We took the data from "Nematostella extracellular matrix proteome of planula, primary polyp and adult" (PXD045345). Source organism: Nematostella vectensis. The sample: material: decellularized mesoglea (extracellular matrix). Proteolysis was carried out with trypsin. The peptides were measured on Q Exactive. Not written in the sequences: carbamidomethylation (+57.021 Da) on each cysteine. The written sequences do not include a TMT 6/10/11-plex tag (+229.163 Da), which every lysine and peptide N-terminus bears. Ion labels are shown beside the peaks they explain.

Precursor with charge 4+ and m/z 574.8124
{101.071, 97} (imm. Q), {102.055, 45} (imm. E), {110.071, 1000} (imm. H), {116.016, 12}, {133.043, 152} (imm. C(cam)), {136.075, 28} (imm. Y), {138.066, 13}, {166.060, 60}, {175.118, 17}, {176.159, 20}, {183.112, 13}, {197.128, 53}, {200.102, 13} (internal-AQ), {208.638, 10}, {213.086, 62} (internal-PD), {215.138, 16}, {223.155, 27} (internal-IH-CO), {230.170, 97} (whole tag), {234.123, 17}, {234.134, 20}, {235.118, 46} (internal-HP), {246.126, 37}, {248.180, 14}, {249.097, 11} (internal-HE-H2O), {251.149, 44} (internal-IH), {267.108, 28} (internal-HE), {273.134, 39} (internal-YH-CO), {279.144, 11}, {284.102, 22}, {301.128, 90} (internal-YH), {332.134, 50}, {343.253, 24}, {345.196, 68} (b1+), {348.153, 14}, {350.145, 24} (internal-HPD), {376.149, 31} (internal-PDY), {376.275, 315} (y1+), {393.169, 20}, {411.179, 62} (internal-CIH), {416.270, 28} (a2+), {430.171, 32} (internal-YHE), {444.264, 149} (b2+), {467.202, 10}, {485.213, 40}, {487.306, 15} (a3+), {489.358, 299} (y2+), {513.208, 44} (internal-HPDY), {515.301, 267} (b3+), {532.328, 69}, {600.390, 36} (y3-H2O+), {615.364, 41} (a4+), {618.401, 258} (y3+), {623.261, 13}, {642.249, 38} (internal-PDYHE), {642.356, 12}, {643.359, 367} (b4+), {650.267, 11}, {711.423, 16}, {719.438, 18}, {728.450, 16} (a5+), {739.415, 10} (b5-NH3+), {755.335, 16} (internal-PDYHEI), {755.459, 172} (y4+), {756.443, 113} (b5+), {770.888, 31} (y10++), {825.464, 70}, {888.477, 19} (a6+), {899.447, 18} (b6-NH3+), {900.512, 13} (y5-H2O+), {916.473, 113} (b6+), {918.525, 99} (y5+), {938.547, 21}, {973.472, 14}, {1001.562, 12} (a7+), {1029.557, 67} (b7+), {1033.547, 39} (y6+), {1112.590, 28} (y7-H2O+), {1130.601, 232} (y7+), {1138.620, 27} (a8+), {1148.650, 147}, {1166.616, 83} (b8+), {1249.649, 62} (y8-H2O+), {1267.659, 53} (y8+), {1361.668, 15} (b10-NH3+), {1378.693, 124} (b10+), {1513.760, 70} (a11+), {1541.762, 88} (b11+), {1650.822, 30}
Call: DVAQICIHPDYHEIK
Assignment confidence: 99%
Mass error: +5.1 ppm
Backbone bonds with an ion: 14 of 14
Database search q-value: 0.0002
Protein match: Peptidase S1 domain-containing protein (NEMVEDRAFT_v1g85993, A7RLC0)
Protein positions: 91-105
Stretches of unproven order: none